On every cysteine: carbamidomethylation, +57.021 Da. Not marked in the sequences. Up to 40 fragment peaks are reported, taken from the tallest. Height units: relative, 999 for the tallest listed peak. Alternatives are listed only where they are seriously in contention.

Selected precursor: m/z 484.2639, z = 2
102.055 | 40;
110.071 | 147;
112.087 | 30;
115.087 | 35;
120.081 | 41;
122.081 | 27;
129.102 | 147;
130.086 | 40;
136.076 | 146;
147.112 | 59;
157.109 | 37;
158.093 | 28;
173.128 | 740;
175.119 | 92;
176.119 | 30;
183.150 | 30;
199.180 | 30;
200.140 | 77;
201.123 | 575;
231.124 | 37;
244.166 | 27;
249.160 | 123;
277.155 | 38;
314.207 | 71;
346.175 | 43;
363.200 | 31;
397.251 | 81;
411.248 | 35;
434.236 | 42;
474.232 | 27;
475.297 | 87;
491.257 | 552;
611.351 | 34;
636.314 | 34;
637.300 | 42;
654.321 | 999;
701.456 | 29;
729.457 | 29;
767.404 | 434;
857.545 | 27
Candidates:
  SLIYGATSR, 99%
Formula: C42H70N12O14
Calculated monoisotopic mass: 966.5134 Da
Precursor mass error: -0.2 ppm
Share of listed intensity explained: 79%
Cleavages seen: 6 of 8
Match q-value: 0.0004
Neutral mass: 966.513 Da
Order not fixed by the main ion series: S1-L2, T7-S8
Fragment annotation: y6 (654.321); a2 (173.128); b2 (201.123); y5 (491.257); y7 (767.404); Y immonium (136.076); IY-CO internal (249.160); y1 (175.119); b3 (314.207); y3-NH3 (346.175); y4 (434.236); y6-NH3 (637.300); IY internal (277.155); y1-H2O (157.109); y6-H2O (636.314); y3 (363.200); R-NH3 immonium (112.087); y1-NH3 (158.093); y5-NH3 (474.232)

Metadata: Proteins were proteolysed with trypsin. Instrument used: Orbitrap Exploris 480.